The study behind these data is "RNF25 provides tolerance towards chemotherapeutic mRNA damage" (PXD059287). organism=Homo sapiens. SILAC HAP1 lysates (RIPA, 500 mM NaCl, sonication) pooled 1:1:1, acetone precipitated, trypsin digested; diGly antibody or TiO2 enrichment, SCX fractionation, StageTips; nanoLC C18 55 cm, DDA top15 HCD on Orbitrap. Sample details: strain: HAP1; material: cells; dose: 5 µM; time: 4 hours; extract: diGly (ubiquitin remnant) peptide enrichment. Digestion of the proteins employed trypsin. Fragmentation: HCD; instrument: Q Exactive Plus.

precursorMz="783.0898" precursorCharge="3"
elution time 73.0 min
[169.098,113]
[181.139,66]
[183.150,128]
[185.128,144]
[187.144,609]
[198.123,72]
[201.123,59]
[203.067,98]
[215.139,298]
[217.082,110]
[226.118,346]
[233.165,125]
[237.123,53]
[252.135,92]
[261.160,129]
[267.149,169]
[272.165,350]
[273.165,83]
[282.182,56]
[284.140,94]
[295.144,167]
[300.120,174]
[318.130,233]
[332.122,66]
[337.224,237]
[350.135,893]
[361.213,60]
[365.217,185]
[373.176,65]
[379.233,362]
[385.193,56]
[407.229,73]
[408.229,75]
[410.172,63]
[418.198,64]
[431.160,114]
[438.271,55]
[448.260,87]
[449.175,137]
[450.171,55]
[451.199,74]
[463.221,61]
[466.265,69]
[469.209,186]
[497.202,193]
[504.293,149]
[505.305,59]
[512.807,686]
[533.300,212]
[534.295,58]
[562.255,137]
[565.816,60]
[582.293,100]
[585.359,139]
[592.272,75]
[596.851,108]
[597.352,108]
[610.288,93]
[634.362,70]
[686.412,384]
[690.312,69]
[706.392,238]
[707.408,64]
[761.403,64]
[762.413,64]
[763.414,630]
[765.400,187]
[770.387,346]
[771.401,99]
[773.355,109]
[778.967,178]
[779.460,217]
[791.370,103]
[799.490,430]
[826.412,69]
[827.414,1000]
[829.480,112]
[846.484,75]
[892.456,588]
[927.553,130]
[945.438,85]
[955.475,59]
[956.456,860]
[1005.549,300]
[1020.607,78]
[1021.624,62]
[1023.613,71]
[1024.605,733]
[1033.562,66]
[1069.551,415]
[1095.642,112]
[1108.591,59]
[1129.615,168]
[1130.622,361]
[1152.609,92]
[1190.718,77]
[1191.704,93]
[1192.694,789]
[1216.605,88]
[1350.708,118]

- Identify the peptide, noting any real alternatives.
  TDTMIQTPGPLPAPQLTSTVLR[+10.0083]
Estimated probability: 99%

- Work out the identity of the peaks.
  1192.694  y11
1024.605  y9
512.807  y9^2+
799.490  y7
686.412  y6
379.233  int PLPA
318.130  b3
365.217  int PGPL
300.120  b3-H2O
504.293  y9-NH3^2+
185.128  y1
585.359  y5
449.175  b4
562.255  b5
927.553  y8
431.160  b4-H2O
829.480  y16^2+
1095.642  y10
217.082  b2
773.355  b7-H2O
597.352  y11^2+ isotope
596.851  y11^2+
791.370  b7
252.135  int PGP
945.438  b9
690.312  b6
282.182  int LPA